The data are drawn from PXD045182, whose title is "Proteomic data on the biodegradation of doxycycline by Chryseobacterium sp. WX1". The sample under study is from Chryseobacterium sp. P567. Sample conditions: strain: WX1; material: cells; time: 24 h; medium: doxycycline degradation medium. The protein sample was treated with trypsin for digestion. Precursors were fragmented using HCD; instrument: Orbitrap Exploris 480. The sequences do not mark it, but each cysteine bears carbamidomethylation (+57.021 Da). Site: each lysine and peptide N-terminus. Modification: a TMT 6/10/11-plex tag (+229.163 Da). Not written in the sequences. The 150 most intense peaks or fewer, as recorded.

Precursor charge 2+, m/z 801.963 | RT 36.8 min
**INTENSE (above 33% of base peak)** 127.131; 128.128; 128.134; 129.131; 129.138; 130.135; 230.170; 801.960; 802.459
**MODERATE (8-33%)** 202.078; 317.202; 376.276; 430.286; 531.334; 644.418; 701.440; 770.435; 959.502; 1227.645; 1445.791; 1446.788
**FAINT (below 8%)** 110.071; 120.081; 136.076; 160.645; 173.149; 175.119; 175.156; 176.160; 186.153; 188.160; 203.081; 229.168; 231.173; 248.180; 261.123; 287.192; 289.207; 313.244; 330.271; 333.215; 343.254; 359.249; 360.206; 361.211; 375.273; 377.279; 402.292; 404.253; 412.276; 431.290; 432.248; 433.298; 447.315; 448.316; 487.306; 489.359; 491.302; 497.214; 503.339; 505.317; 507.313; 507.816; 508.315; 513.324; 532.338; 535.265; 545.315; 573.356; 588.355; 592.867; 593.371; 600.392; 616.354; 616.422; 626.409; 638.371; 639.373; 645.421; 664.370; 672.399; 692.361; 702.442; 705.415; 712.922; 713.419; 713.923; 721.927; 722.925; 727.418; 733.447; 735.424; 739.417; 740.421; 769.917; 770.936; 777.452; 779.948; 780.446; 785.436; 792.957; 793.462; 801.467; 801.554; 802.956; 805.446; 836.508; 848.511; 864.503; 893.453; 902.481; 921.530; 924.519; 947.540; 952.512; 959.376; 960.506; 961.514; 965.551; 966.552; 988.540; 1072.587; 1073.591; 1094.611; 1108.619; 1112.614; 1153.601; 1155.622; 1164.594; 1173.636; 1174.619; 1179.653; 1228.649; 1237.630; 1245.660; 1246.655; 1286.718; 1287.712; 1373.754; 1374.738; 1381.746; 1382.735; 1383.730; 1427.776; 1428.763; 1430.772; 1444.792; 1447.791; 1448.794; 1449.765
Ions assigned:
ion	m/z
y1	376.276
y2	491.302
y3	638.371
y4	739.417
y5	902.481
y6	959.502
y7	1072.587
y8	1173.636
y9	1286.718
b1	317.202
b2	430.286
b3	531.334
b4	644.418
b5	701.440
b6	864.503
b7	965.551
b8	1112.614
b9	1227.645
y1-NH3	359.249
y8-H2O	1155.622
b2-H2O	412.276
b3-H2O	513.324
b4-H2O	626.409
b7-H2O	947.540
b8-H2O	1094.611
a1	289.207
a2	402.292
a3	503.339
a4	616.422
a6	836.508
precursor-H2O++	792.957
precursor++	801.960
Imm-F	120.081
Imm-Y	136.076
tag ion	230.170
reporter	127.131
reporter	128.128
reporter	128.134
reporter	129.131
reporter	129.138
reporter	130.135
tag ion iso1	231.173
y1 iso1	377.279
b2 iso1	431.290
b3 iso1	532.338
y3 iso1	639.373
b4 iso1	645.421
b5 iso1	702.442
y4 iso1	740.421
precursor-H2O++ iso1	793.462
precursor++ iso1	802.459
precursor++ iso2	802.956
y6 iso1	960.506
y6 iso2	961.514
b7 iso1	966.552
y7 iso1	1073.591
b9 iso1	1228.649
y9 iso1	1287.712
Ranked matches:
1) SLTLGYTFDK: 0.99
Modifications: only the fixed ones
Theoretical neutral mass: 1601.9071 Da
Intensity explained: 75%
Bond coverage: 9 of 9